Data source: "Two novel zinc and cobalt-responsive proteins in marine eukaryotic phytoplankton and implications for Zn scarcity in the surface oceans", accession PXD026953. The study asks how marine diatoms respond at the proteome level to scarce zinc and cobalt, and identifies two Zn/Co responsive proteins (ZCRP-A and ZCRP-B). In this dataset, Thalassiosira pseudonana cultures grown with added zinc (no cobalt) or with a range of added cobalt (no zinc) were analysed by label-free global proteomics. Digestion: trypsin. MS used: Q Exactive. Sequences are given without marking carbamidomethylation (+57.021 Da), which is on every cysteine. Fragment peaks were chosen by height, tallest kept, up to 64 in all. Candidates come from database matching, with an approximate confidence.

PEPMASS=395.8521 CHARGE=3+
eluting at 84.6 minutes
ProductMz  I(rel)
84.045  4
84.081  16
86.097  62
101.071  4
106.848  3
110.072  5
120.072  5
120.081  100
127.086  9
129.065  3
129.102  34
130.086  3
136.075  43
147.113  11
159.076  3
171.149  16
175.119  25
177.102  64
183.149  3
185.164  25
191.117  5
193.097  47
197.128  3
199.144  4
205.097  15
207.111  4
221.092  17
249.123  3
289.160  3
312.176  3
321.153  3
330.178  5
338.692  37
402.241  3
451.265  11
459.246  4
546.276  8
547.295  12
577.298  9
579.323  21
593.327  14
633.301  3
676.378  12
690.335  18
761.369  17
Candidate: GFGYAGSSFHR (confidence 0.55) or GFGFSGSSFHR (confidence 0.40)
Identified fragments, assuming the first:
m/z 175.119: y1
m/z 312.176: y2
m/z 459.246: y3
m/z 546.276: y4
m/z 633.301: y5
m/z 690.335: y6
m/z 761.369: y7
m/z 205.097: b2
m/z 177.102: a2
m/z 101.071: AG-CO internal
m/z 129.065: AG internal
m/z 193.097: GY-CO internal
m/z 221.092: GY internal
m/z 110.072: imm(H)
m/z 120.081: imm(F)
m/z 136.075: imm(Y)